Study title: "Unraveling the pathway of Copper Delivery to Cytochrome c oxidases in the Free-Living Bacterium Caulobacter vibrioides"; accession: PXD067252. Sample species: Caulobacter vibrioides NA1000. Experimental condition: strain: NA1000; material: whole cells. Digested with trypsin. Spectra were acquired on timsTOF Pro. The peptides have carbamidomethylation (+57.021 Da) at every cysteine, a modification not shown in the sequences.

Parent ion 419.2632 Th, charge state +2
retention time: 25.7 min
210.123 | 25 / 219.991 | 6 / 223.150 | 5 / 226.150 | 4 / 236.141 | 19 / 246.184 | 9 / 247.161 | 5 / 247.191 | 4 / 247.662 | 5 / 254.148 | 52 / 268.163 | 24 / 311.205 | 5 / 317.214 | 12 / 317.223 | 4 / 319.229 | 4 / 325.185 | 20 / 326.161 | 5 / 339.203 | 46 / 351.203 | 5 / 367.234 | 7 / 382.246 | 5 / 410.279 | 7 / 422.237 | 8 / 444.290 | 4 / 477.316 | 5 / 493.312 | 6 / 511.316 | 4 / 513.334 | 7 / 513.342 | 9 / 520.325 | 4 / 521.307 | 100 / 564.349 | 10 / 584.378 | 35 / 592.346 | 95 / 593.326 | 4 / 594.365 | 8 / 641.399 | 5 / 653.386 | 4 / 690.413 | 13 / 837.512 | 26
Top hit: T[Dehydrated]LGAPVAVK
Confidence in the match: 90%
Runners-up: nothing close
Modifications: dehydration on T1 | Chemical formula: C39H68N10O10 | Mass error: -0.2 ppm | Share of listed intensity explained: 73% | Bond coverage: 6 of 8 | Protein: Elongation factor Ts (tsf, B8GWS2) | Neutral mass: 836.512 Da | Order taken from the database: T1-L2, V8-K9
Interpreted peaks: 246.18 = y2, 317.21 = y3, 513.34 = y5, 584.38 = y6, 641.40 = y7, 254.15 = b3, 325.19 = b4, 422.24 = b5, 521.31 = b6, 592.35 = b7, 236.14 = b3-18, 493.31 = a6, 564.35 = a7, 268.16 = int. APV, 339.20 = int. LGAP, 367.23 = int. PVAV